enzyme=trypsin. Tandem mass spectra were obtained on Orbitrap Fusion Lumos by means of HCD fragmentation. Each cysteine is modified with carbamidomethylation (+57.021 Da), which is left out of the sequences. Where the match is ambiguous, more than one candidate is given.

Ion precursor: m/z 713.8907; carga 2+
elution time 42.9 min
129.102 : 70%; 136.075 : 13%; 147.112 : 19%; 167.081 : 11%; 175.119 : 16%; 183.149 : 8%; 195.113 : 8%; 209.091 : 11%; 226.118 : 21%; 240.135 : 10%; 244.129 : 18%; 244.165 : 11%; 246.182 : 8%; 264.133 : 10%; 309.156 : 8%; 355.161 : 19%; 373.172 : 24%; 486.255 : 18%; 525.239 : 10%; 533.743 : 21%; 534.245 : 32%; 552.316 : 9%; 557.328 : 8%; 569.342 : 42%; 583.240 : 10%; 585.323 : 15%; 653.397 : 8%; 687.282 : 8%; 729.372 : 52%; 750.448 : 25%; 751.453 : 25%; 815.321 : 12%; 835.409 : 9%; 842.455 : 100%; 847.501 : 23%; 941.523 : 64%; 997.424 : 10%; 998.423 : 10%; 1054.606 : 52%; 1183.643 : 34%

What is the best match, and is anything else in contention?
{"DKELVICPPVTR": "firm"}

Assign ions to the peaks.
175.12: y1, 569.34: y5, 729.37: y6, 842.46: y7, 941.52: y8, 1054.61: y9, 1183.64: y10, 244.13: b2, 373.17: b3, 486.26: b4, 585.32: b5, 552.32: y5-NH3, 226.12: b2-H2O, 355.16: b3-H2O, 557.33: a5, 195.11: PP internal

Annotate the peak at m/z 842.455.
At m/z 842.455 the ion is y7, which denotes the last 7 residues (ICPPVTR), charge 1+.

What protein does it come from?
WD repeat-containing protein 7 (Wdr7, Q920I9), residues 320 to 331.

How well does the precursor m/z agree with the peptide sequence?
The m/z should be 713.8898 in theory, so the error is +1.3 ppm.